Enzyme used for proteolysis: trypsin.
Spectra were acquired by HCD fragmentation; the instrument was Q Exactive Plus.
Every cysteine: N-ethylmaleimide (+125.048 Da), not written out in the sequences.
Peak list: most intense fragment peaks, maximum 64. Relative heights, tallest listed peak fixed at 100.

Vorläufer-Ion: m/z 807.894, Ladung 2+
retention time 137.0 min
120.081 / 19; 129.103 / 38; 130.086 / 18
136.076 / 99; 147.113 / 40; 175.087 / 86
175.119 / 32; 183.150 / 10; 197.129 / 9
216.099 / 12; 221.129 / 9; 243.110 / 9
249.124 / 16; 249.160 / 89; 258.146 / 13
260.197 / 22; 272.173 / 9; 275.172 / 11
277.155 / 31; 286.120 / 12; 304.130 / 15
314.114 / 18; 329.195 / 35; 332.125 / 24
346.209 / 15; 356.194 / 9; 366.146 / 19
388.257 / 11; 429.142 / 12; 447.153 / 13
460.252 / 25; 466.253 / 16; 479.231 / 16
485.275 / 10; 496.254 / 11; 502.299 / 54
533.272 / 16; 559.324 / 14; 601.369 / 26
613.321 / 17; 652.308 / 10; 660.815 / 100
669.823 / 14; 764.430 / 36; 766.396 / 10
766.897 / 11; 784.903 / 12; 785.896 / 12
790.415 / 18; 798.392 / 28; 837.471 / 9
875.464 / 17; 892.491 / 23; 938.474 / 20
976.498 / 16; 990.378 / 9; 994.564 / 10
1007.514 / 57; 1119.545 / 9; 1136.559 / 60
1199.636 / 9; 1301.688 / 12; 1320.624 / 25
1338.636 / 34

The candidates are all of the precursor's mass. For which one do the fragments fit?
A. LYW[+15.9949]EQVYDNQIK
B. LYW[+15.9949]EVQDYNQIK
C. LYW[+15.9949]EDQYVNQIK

LYW[+15.9949]EDQYVNQIK, choice C. Matches among the b and y ions: 10 for A, 10 for B and 13 for C.

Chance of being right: 90%
Fragment matches: 129.103 = y(1)-H2O | 130.086 = y(1)-NH3 | 136.076 = imm Y | 147.113 = y(1) | 243.110 = internal NQ | 249.160 = a(2) | 260.197 = y(2) | 277.155 = b(2) | 304.130 = internal W[+15.9949]E-CO | 314.114 = internal W[+15.9949]E-H2O | 332.125 = internal W[+15.9949]E | 356.194 = internal NQI | 366.146 = internal YW[+15.9949] | 388.257 = y(3) | 429.142 = internal W[+15.9949]ED-H2O | 447.153 = internal W[+15.9949]ED | 479.231 = b(3) | 485.275 = y(4)-NH3 | 502.299 = y(4) | 601.369 = y(5) | 660.815 = y(10)-H2O++ | 669.823 = y(10)++ | 764.430 = y(6) | 875.464 = y(7)-NH3 | 892.491 = y(7) | 1007.514 = y(8) | 1136.559 = y(9) | 1320.624 = y(10)-H2O | 1338.636 = y(10)